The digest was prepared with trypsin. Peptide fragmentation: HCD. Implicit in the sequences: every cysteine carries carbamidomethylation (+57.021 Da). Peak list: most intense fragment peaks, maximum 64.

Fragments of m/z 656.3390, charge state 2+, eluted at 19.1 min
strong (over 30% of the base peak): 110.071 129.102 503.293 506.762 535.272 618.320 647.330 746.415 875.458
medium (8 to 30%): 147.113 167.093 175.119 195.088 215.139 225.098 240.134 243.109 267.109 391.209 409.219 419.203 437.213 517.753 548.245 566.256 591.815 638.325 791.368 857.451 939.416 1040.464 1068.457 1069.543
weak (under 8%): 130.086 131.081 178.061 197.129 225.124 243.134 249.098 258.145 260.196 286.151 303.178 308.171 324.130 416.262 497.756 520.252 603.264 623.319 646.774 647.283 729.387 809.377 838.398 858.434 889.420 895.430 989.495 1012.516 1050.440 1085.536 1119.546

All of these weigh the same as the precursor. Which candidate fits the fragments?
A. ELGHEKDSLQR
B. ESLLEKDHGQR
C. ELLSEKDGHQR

Choose A, ELGHEKDSLQR.

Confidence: almost certain, 99%
Ions assigned: 110.071 = immonium H; 167.093 = internal-GH-CO; 175.119 = y(1); 195.088 = internal-GH; 215.139 = a(2); 225.124 = b(2)-H2O; 240.134 = internal-EK-H2O; 243.134 = b(2); 249.098 = internal-HE-H2O; 258.145 = internal-EK; 267.109 = internal-HE; 286.151 = y(2)-NH3; 303.178 = y(2); 308.171 = internal-LGH; 324.130 = internal-GHE; 409.219 = a(4); 416.262 = y(3); 419.203 = b(4)-H2O; 437.213 = b(4); 497.756 = y(8)-H2O++; 503.293 = y(4); 506.762 = y(8)++; 535.272 = y(9)++; 548.245 = b(5)-H2O; 566.256 = b(5); 591.815 = y(10)++; 618.320 = y(5); 647.330 = precursor-H2O++; 729.387 = y(6)-NH3; 746.415 = y(6); 791.368 = b(7)-H2O; 809.377 = b(7); 857.451 = y(7)-H2O; 858.434 = y(7)-NH3; 875.458 = y(7); 1012.516 = y(8); 1069.543 = y(9); 1119.546 = b(10)-H2O